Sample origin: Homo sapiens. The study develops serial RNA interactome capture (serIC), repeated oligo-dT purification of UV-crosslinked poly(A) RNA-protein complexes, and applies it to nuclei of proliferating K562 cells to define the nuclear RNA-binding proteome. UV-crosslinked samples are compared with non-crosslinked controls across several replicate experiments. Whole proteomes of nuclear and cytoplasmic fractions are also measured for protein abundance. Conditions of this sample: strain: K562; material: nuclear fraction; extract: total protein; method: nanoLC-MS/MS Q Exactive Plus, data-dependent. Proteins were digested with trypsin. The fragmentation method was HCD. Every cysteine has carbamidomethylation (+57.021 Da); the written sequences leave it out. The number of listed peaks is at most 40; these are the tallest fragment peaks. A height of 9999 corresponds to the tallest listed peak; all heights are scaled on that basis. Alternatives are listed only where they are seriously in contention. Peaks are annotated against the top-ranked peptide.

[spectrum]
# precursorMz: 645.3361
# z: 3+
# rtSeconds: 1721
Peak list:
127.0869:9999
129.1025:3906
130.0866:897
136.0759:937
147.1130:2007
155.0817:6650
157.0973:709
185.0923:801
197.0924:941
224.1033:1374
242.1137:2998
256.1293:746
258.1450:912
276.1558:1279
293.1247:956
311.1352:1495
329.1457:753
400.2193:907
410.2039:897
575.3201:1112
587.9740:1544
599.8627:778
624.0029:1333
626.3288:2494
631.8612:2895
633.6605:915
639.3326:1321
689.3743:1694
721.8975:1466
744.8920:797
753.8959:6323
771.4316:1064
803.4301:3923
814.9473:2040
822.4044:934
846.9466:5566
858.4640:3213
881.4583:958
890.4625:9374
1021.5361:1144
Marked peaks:
| m/z | ion |
|---|---|
| 127.0869 | a2+ |
| 890.4625 | y16++ |
| 155.0817 | b2+ |
| 753.8959 | y13++ |
| 846.9466 | y15++ |
| 803.4301 | y14++ |
| 129.1025 | y1-H2O+ |
| 858.4640 | y16-CH4SO++ |
| 242.1137 | b3+ |
| 631.8612 | y11++ |
| 626.3288 | y17+++ |
| 814.9473 | y15-CH4SO++ |
| 147.1130 | y1+ |
| 689.3743 | y12++ |
| 311.1352 | b4-H2O+ |
| 721.8975 | y13-CH4SO++ |
| 224.1033 | b3-H2O+ |
| 624.0029 | precursor-CH4SO+++ |
| 639.3326 | precursor-H2O+++ |
| 276.1558 | y2+ |
| 1021.5361 | y9+ |
| 575.3201 | y10++ |
| 771.4316 | y14-CH4SO++ |
| 881.4583 | y16-H2O++ |
| 822.4044 | y7+ |
| 258.1450 | y2-H2O+ |
| 400.2193 | internal QASI |
| 410.2039 | b5-H2O+ |
| 130.0866 | y1-NH3+ |
| 185.0923 | internal PS |
| 744.8920 | y13-H2O++ |
| 599.8627 | y11-CH4SO++ |
| 329.1457 | b4+ |
| 157.0973 | internal PS-CO |
Potential peptides:
1. GPSSVEDIKAKM(+15.99)QASIEK - 0.99
Chemical formula: C81H140N22O30S; Theoretical neutral mass: 1932.9826 Da; Precursor error: +2.0 ppm; Bond coverage: 12 of 17; Protein match: Nucleophosmin (NPM1, P06748); Location: 240-257; Protein's organism: Homo sapiens; Precursor neutral mass: 1932.986 Da; Order taken from the database: A10-K11, M12-I16